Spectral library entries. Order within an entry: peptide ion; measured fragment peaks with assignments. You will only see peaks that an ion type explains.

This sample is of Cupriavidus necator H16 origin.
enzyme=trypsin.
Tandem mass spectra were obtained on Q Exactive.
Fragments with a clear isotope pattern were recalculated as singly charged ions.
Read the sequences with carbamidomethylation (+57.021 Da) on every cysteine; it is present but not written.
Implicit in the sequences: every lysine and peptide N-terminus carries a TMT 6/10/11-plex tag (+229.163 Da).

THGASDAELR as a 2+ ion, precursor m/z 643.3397
110.07|22(immonium H) 112.09|9(immonium R-17) 158.09|14(y1-17) 175.12|52(y1) 230.17|37(cleaved tag)
271.18|8(y2-17) 288.20|49(y2) 303.22|8(a1) 331.22|16(b1) 468.28|7(b2)
478.24|6(y9(2+)) 488.28|33(y4) 499.74|8(b8(2+)) 798.40|42(b6) 818.40|17(y8)
869.43|15(b7) 955.46|16(y9) 998.48|18(b8) 1285.67|100(p)
Probability correct: 99%